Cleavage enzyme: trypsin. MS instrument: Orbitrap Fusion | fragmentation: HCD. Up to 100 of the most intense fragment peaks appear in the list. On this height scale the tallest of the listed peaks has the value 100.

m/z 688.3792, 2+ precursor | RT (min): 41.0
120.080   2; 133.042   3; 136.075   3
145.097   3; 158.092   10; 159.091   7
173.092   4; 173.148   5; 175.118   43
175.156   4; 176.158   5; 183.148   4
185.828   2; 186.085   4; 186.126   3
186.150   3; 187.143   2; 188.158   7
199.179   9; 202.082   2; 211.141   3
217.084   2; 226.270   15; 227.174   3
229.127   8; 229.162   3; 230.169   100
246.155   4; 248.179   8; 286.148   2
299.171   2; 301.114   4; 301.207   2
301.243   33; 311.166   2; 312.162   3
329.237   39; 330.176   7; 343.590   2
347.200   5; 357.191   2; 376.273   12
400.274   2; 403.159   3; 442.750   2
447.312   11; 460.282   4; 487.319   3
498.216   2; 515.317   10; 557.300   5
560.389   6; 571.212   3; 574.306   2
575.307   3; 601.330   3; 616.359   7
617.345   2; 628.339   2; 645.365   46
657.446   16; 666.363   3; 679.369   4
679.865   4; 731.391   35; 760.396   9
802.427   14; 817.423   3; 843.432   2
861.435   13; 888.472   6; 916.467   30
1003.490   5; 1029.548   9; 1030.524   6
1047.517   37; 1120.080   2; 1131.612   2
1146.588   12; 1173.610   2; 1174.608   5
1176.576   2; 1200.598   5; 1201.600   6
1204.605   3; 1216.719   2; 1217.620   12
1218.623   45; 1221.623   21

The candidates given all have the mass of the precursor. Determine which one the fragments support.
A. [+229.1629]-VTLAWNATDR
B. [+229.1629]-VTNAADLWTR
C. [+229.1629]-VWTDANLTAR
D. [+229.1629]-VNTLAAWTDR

Answer C: [+229.1629]-VWTDANLTAR. Tally of matched b and y ions: 3 for A, 3 for B, 15 for C and 3 for D.

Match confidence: near certain
Ions assigned:
TA-CO internal 145.097
y1-NH3 158.092
imm. W 159.091
TA internal 173.092
y1 175.118
AN internal 186.085
y2-NH3 229.127
cleaved tag 230.169
y2 246.155
ANL internal 299.171
DAN internal 301.114
a1 301.243
b1 329.237
y3-NH3 330.176
y3 347.200
WTD internal 403.159
y4 460.282
a2 487.319
b2 515.317
y5-NH3 557.300
b3 616.359
y6-NH3 628.339
y6 645.365
precursor-H2O(2+) 679.369
precursor-NH3(2+) 679.865
b4 731.391
y7 760.396
b5 802.427
y8-H2O 843.432
y8 861.435
a6 888.472
b6 916.467
b7 1029.548
y9 1047.517